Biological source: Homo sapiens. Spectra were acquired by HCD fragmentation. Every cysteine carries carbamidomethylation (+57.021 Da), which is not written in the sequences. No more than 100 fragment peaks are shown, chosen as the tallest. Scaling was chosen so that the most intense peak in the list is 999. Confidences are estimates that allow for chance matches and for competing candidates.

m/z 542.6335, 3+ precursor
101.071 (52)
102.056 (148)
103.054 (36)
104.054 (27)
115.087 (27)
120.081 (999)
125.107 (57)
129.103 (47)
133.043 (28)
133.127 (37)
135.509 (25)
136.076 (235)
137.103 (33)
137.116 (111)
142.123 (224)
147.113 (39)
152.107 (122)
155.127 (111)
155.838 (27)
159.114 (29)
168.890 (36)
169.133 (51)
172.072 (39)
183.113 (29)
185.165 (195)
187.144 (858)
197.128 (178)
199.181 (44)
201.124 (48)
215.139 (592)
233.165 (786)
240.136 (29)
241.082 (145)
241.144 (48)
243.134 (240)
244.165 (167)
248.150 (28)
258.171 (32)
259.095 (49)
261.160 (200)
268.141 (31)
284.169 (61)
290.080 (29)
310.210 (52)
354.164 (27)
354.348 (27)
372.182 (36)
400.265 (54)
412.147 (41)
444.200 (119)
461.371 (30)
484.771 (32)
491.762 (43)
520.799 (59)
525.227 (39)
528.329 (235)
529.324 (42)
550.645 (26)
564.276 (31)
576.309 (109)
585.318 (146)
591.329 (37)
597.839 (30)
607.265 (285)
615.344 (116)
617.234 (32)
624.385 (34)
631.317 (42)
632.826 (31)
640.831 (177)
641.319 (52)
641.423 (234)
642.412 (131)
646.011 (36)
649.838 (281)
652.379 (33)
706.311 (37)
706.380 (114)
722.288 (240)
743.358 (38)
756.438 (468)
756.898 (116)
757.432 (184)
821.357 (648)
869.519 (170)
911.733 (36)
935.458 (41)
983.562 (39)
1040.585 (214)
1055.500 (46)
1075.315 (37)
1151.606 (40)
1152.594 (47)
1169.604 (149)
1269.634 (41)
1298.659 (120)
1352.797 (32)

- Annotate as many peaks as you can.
  101.071 (imm. Q); 102.056 (imm. E); 129.103 (y1-H2O); 147.113 (y1); 187.144 (a2); 197.128 (b2-H2O); 215.139 (b2); 244.165 (y2); 310.210 (b3-H2O); 400.265 (y3); 520.799 (y9++); 528.329 (y4); 576.309 (y10-H2O++); 585.318 (y10++); 624.385 (y5-NH3); 640.831 (y11-H2O++); 641.319 (y11-NH3++); 649.838 (y11++); 706.380 (y12++); 756.438 (y6); 756.898 (y13++); 869.519 (y7); 983.562 (y8); 1040.585 (y9); 1151.606 (y10-H2O); 1152.594 (y10-NH3); 1298.659 (y11)

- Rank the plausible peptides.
  LTIEEGNLDIQRPK (99%)

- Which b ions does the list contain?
  b2.

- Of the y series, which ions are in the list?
  y1, y2, y3, y4, y6, y7, y8, y9, y10, y11, y12 and y13.

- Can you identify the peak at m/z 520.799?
  Peak m/z 520.799 -> y9++: the last 9 residues (GNLDIQRPK), charge 2+.

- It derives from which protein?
  Nuclear inhibitor of protein phosphatase 1 (PPP1R8, Q12972), residues 180 to 193.